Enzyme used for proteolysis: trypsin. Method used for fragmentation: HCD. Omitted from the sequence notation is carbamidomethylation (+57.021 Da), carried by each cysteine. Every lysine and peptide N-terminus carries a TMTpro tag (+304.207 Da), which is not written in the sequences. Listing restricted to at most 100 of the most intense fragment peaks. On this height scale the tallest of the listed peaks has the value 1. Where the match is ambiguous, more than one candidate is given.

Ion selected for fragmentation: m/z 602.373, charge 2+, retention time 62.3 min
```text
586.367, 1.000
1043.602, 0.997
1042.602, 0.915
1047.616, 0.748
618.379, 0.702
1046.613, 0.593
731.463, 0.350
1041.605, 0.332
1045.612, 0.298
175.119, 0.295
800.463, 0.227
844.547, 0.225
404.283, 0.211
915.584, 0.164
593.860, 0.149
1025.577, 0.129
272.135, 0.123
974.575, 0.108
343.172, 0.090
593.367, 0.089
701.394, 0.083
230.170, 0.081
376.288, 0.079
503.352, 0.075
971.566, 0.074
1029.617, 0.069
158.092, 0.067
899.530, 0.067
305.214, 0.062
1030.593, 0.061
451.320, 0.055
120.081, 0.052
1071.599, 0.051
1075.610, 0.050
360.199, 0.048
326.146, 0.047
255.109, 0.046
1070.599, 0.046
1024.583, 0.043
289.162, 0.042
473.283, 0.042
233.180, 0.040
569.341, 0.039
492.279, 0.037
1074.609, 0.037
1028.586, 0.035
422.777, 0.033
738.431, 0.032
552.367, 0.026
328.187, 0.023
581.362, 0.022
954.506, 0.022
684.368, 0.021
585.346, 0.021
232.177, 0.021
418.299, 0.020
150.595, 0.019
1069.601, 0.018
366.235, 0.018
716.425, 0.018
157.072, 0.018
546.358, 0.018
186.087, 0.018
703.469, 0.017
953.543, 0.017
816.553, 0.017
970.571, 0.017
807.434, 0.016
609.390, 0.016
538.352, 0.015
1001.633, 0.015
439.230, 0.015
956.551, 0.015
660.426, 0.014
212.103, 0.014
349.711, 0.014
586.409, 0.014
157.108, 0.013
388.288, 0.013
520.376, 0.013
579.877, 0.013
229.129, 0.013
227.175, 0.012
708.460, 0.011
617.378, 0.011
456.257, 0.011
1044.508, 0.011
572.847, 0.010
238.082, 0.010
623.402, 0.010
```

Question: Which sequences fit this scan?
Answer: VVDLLANR [high, 99%]

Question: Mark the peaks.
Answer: 586.367 [y5], 618.379 [b3], 731.463 [b4], 175.119 [y1], 800.463 [y7], 844.547 [b5], 404.283 [b1], 915.584 [b6], 593.860 [precursor-NH3^2], 272.135 [y2-NH3], 343.172 [y3-NH3], 593.367 [precursor-H2O^2], 701.394 [y6], 376.288 [a1], 503.352 [b2], 1029.617 [b7], 158.092 [y1-NH3], 305.214 [cleaved tag], 360.199 [y3], 289.162 [y2], 473.283 [y4], 569.341 [y5-NH3], 328.187 [VDL internal], 684.368 [y6-NH3], 186.087 [AN internal], 703.469 [a4], 816.553 [a5], 1001.633 [a7], 157.108 [y1-H2O], 227.175 [LL internal], 456.257 [y4-NH3]

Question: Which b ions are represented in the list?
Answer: b1, b2, b3, b4, b5, b6 and b7.

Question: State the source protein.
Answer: Rho GTPase-activating protein 21 (Arhgap21, Q6DFV3), residues 277 to 284.